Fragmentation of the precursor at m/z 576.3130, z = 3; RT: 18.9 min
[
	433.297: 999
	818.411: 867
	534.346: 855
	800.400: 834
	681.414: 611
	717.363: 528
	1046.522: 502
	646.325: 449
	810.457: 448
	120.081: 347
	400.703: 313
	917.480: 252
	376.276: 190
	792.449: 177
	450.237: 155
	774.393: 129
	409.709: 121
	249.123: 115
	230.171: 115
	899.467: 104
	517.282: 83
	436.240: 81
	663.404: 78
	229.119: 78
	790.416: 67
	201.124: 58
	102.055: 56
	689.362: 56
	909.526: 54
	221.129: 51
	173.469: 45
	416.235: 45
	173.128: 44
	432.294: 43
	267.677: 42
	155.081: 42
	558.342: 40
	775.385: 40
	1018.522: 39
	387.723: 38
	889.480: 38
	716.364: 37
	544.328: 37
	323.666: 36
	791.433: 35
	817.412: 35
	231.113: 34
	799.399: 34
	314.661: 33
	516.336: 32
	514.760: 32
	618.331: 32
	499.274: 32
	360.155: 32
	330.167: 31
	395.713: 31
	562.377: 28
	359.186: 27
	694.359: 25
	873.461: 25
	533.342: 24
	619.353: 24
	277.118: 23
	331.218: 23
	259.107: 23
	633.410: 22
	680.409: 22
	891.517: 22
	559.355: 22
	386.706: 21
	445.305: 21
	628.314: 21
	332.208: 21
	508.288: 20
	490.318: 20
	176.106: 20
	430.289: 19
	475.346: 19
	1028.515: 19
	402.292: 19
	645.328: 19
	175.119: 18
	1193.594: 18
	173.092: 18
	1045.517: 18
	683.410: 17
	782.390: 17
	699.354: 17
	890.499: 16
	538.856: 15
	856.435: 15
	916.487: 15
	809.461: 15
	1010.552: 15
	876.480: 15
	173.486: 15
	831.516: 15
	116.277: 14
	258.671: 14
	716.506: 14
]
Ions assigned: y1 = 376.28, y2 = 433.30, y3 = 534.35, y3^2+ = 267.68, y4 = 681.41, y5 = 810.46, y6 = 909.53, b2 = 416.24, b3 = 517.28, b4 = 646.33, b5 = 717.36, b6 = 818.41, b7 = 917.48, b8 = 1046.52, b9 = 1193.59, y3-H2O = 516.34, y3-H2O^2+ = 258.67, y4-H2O = 663.40, y4-H2O^2+ = 332.21, y5-H2O = 792.45, y6-H2O = 891.52, b3-H2O = 499.27, b4-H2O = 628.31, b5-H2O = 699.35, b6-H2O = 800.40, b7-H2O = 899.47, b8-H2O = 1028.52, a4 = 618.33, a6 = 790.42, a7 = 889.48, a8 = 1018.52, AT-H2O internal = 155.08, AT internal = 173.09, TV-CO internal = 173.13, TV internal = 201.12, FT-CO internal = 221.13, VE internal = 229.12, FT-H2O internal = 231.11, FT internal = 249.12, EF-H2O internal = 259.11, EF internal = 277.12, TVE internal = 330.17, E immonium = 102.06, F immonium = 120.08, whole tag = 230.17
Candidates, best first:
#1 (tmt)-GETEATVEFTGK(tmt) | 0.99
Mods: a TMT 6/10/11-plex tag on the N-terminus and a TMT 6/10/11-plex tag on K12 | Calculated mass: 1725.9191 Da | Error: -1.1 ppm | Intensity explained: 81% | Bonds covered: 10 of 11 | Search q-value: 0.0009 | Neutral mass: 1725.917 Da | Stretches of unproven order: G1-E2

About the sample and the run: Organism(s): Chlamydomonas reinhardtii. Sample conditions: material: extracellular vesicles from culture medium. Enzyme used for proteolysis: trypsin. Precursors were fragmented using HCD; instrument: Orbitrap Fusion.